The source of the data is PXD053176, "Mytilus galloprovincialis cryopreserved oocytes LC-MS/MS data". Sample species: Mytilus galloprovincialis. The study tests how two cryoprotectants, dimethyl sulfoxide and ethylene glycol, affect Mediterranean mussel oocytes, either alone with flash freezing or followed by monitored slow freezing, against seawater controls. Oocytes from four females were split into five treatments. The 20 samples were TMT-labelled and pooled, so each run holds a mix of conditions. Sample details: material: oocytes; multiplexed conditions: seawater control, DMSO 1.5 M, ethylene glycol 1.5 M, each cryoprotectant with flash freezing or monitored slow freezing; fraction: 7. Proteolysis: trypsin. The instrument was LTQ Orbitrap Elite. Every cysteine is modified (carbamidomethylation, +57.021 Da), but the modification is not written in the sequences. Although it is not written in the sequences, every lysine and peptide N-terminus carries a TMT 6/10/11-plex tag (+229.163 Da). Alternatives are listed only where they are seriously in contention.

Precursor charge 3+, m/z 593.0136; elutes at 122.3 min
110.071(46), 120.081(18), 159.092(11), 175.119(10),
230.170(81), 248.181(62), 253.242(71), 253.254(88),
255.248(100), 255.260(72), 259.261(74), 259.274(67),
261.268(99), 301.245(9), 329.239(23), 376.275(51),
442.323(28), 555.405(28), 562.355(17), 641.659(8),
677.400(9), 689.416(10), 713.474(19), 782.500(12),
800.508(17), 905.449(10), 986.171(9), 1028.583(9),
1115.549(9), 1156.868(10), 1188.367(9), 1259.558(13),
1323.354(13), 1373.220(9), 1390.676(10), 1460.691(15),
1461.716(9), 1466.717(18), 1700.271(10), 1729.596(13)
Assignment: VIITGSAESQWK
Conf.: near certain
Not ruled out: none
Modifications: only the fixed ones | Chemical formula: C75[13C]8H135N17[15N]2O23 | Theoretical neutral mass: 1776.0187 Da | Error: +0.1 ppm | Explained intensity: 25% | Bond coverage: 7 of 11 | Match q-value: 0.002 | Protein match: Insulin-like growth factor 2 mRNA-binding protein 1 (MGAL_10B074132, A0A8B6DGX5) | Observed mass: 1776.019 Da | Residues the ladder does not order: T4-G5, A7-Q10
Annotation:
376.275 → y1+
562.355 → y2+
329.239 → b1+
442.323 → b2+
555.405 → b3+
713.474 → b5+
800.508 → b6+
782.500 → b6-H2O+
301.245 → a1+
159.092 → imm(W)
230.170 → intact tag